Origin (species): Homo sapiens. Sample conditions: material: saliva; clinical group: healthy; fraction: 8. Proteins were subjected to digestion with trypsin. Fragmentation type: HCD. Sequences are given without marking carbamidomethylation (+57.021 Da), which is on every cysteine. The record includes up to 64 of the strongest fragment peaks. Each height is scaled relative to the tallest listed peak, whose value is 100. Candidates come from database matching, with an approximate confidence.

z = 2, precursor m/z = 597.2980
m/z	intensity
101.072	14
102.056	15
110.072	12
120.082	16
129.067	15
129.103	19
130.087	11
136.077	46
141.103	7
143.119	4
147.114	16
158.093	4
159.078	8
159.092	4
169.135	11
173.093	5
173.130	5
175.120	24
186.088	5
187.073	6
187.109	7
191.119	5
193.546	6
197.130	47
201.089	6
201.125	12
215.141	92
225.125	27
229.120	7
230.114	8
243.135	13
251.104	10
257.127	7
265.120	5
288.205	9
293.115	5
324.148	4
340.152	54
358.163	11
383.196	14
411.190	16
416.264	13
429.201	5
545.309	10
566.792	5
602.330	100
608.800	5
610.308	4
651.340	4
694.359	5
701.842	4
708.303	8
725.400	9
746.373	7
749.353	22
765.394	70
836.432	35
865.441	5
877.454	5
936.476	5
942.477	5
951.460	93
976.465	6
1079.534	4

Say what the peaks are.
602.330 [y5], 951.460 [y8], 215.141 [a2], 765.394 [y6], 340.152 [b3-18], 136.077 [Y immonium], 836.432 [y7], 225.125 [b2-18], 175.120 [y1], 411.190 [b4-18], 102.056 [a1], 101.072 [Q immonium], 243.135 [b2], 416.264 [y3], 201.125 [internal-ID-28], 358.163 [b3], 545.309 [y4], 288.205 [y2], 159.078 [internal-DA-28], 229.120 [internal-ID], 187.073 [internal-DA], 429.201 [b4], 158.093 [y1-17]

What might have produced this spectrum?
EIDAYGQ[+0.9840]QLR (prob. 95%)

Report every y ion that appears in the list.
y1, y2, y3, y4, y5, y6, y7 and y8.

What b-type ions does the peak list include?
b2, b3 and b4.